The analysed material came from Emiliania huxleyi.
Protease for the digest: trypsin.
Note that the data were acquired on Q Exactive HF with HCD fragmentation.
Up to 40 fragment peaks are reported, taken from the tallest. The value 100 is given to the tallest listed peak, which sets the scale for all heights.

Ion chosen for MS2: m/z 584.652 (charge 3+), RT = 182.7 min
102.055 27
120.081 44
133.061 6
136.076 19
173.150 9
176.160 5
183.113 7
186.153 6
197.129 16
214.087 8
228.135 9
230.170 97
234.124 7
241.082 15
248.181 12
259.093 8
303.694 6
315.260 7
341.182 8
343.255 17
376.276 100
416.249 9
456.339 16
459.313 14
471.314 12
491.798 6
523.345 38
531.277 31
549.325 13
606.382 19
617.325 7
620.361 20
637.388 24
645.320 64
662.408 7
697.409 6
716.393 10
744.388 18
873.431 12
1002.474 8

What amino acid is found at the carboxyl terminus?
Lysine, i.e. K.

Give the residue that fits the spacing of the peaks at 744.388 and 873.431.
The difference is 129.043, which corresponds to glutamate (E), residue mass 129.043.

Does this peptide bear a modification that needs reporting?
Yes, report a TMT 6/10/11-plex tag on the N-terminus and a TMT 6/10/11-plex tag on K10.

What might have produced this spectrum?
{"[TMT6plex]-WDNVEELNFK[TMT6plex]": "99%"}

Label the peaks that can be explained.
imm E (102.055) | imm F (120.081) | LN internal (228.135) | whole tag (230.170) | EE-H2O internal (241.082) | EE internal (259.093) | y1 (376.276) | b1 (416.249) | y2 (523.345) | b2 (531.277) | a3 (617.325) | y3-NH3 (620.361) | y3 (637.388) | b3 (645.320) | a4 (716.393) | b4 (744.388) | b5 (873.431) | b6 (1002.474)

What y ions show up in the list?
y1, y2 and y3.

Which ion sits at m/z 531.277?
m/z 531.277 represents b2, namely the first 2 residues (WD), charge 1+.

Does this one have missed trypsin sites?
Missed sites: 0.